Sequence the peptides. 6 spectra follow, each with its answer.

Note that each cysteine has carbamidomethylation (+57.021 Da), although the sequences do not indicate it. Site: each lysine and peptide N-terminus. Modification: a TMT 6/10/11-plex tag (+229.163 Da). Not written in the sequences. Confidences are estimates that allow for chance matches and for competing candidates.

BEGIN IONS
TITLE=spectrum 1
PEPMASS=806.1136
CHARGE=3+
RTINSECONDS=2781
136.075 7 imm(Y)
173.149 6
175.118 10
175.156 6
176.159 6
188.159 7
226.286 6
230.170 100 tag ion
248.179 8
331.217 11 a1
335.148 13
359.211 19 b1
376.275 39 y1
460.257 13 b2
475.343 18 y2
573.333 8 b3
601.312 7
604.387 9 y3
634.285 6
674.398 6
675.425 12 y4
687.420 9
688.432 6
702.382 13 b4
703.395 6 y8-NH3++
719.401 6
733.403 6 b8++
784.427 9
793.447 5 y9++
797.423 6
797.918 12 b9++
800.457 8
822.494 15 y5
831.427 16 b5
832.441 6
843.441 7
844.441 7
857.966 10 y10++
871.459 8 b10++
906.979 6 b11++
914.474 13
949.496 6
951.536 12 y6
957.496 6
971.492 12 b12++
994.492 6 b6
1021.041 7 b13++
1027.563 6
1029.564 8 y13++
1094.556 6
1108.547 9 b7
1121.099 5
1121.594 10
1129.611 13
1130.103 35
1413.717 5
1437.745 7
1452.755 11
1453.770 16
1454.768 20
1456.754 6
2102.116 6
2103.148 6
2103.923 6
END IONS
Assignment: ETLEEYNKEFAEVK
Chance of being right: 99%
Elemental formula: C101[13C]12H177N20[15N]3O34
Share of listed intensity explained: 54%
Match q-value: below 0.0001
Protein: Homeobox protein cut-like 1 (CUX1, P39880)
Organism: Homo sapiens
Observed mass: 2415.319 Da

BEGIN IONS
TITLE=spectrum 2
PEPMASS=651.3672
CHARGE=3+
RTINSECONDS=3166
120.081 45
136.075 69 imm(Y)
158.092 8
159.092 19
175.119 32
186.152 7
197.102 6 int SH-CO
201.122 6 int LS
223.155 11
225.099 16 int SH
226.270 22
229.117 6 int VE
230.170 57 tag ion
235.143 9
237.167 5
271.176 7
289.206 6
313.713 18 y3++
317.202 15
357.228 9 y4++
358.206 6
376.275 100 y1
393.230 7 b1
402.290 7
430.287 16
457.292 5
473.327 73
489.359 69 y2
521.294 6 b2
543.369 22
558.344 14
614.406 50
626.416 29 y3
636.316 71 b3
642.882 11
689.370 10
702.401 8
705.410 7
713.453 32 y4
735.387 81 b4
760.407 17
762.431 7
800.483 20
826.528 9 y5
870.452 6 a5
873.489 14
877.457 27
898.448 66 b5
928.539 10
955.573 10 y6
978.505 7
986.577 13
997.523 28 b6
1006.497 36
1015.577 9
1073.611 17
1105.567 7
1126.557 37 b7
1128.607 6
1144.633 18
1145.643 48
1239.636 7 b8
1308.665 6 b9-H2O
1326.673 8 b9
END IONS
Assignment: YQDVYVELSHIK
Chance of being right: 99%
Elemental formula: C85[13C]8H144N18[15N]2O25
Share of listed intensity explained: 53%
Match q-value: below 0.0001
Protein: TRIO and F-actin-binding protein (TRIOBP, Q9H2D6)
Organism: Homo sapiens
Observed mass: 1951.080 Da

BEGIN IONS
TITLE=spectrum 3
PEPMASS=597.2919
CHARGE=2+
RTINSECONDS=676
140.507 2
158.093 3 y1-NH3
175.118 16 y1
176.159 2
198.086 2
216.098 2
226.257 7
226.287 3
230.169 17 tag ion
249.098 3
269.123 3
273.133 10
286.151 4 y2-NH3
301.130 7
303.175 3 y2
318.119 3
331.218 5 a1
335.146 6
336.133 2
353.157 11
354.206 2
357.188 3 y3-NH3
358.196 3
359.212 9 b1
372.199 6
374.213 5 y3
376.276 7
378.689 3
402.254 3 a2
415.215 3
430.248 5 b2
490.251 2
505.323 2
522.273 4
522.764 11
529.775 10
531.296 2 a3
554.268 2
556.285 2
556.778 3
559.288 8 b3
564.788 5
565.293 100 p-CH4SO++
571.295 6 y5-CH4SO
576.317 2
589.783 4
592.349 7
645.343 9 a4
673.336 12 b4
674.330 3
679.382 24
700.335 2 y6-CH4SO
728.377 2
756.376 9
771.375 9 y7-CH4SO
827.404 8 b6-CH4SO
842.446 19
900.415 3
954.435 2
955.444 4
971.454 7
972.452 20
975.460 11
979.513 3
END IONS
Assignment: EAENM[+15.9949]AQR
Chance of being right: 99%
Elemental formula: C44[13C]4H81N14[15N]O18S
Share of listed intensity explained: 48%
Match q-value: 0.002
Protein: Tuftelin-interacting protein 11 (TFIP11, Q9UBB9)
Organism: Homo sapiens
Observed mass: 1192.569 Da

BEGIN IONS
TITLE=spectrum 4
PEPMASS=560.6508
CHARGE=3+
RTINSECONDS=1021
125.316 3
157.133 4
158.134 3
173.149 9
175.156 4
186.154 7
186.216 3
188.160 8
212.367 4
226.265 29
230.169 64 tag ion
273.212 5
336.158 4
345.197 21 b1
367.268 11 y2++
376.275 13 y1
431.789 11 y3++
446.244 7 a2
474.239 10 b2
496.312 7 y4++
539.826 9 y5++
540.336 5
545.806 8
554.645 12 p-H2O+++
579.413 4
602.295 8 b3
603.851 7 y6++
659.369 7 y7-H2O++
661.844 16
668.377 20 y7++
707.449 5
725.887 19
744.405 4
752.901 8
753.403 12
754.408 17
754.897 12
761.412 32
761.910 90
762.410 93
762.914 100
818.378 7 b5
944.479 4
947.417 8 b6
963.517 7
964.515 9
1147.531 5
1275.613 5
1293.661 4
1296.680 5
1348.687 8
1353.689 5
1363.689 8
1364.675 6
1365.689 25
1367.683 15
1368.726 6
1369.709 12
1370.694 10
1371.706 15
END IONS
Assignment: DEQSEEKK
Chance of being right: 99%
Elemental formula: C63[13C]12H125N14[15N]3O25
Share of listed intensity explained: 25%
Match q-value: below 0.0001
Protein: Myosin-9 (MYH9, P35579)
Organism: Homo sapiens
Observed mass: 1678.931 Da

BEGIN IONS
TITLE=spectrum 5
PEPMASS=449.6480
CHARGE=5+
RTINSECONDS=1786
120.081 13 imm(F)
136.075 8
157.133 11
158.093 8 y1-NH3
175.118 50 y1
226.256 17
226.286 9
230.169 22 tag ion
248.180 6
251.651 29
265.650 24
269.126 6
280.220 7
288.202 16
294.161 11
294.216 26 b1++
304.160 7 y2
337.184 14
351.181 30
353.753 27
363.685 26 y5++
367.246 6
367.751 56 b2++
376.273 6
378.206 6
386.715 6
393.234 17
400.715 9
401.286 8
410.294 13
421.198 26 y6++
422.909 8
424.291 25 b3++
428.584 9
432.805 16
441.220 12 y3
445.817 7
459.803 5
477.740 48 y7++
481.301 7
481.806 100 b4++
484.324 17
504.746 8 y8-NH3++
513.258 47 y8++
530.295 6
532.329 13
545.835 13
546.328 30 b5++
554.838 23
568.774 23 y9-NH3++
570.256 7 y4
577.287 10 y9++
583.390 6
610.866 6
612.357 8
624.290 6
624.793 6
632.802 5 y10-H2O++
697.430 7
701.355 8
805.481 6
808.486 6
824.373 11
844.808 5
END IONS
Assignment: KFLDEQAIDREHER
Chance of being right: 99%
Elemental formula: C92[13C]8H160N26[15N]2O30
Share of listed intensity explained: 53%
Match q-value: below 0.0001
Protein: A-kinase anchor protein 9 (AKAP9, Q99996)
Organism: Homo sapiens
Observed mass: 2243.204 Da

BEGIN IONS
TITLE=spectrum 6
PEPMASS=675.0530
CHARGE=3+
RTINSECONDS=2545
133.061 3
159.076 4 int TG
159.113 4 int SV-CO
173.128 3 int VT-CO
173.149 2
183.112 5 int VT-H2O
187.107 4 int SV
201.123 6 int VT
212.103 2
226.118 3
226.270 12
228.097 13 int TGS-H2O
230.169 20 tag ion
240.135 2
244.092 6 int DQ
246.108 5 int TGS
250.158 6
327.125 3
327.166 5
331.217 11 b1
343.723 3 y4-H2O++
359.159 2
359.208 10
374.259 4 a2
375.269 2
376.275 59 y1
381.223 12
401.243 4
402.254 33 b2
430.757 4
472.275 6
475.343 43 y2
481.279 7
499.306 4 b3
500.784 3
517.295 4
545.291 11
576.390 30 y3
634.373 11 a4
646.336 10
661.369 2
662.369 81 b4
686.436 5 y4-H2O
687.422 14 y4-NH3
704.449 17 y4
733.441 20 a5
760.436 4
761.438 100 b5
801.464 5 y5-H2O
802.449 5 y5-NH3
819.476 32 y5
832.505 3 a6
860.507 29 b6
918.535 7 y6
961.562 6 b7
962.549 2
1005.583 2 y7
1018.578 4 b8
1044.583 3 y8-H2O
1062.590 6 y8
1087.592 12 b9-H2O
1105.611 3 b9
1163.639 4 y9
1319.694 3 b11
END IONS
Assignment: TAPYVVTGSVDQTVK
Chance of being right: 99%
Elemental formula: C85[13C]8H153N19[15N]2O28
Share of listed intensity explained: 84%
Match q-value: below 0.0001
Protein: Platelet-activating factor acetylhydrolase IB subunit beta (PAFAH1B1, P43034)
Organism: Homo sapiens
Observed mass: 2022.137 Da

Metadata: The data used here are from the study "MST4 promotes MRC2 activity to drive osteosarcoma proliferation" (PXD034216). The analysed material came from Homo sapiens. The sample: strain: SaOS-2; material: osteosarcoma cells; tmt mix: MST4 overexpression and empty vector control, three replicates each. Protein digestion was performed with trypsin. MS2 spectra: HCD, acquired on Orbitrap Fusion.